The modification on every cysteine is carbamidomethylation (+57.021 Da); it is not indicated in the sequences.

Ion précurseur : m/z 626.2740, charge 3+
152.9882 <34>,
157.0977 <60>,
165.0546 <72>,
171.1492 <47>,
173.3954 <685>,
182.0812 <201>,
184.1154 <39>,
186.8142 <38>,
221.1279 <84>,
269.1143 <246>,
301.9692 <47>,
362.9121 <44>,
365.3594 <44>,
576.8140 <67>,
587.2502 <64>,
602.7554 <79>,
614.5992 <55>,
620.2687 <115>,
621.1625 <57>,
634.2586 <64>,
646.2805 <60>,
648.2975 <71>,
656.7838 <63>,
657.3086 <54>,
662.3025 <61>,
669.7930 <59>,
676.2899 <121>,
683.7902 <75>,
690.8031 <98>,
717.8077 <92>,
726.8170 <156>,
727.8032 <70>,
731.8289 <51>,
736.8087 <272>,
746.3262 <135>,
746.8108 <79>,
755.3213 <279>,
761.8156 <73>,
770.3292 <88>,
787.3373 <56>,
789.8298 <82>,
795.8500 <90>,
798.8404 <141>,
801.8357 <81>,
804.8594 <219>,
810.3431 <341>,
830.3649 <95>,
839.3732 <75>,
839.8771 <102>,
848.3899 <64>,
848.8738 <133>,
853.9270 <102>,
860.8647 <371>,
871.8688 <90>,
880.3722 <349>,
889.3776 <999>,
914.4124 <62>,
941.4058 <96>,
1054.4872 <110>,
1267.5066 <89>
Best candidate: VGTFCFNHHEHLESY
Match confidence: firm
Elemental formula: C84H113N23O25S
Monoisotopic mass: 1875.7999 Da
Precursor error: +0.2 ppm
Matched intensity: 50%
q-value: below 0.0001
Protein match: Long-chain-fatty-acid--CoA ligase (FEAC_23600, A0A0D8FRX7)
Position in protein: 68-82
Precursor neutral mass: 1875.800 Da
Marked peaks:
y1	182.0812
y2	269.1143
y5	648.2975
y7	914.4124
y10²⁺	656.7838
y11²⁺	736.8087
y12²⁺	810.3431
y13²⁺	860.8647
y14²⁺	889.3776
b2	157.0977
b11²⁺	683.7902
b13²⁺	804.8594
y11-H2O²⁺	727.8032
y12-NH3²⁺	801.8357
y14-H2O²⁺	880.3722
b12-NH3²⁺	731.8289
b13-H2O²⁺	795.8500
b14-H2O²⁺	839.3732
precursor-H2O³⁺	620.2687
b14-H2O²⁺ iso1	839.8771

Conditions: The sample was taken from Ferrimicrobium acidiphilum DSM 19497. The sample: run type: fraction series; strain: DSM 19497; material: cells; fraction: basic reverse phase fraction 09. Proteolysis: trypsin. Mass spectrometer Orbitrap Fusion, fragmentation HCD.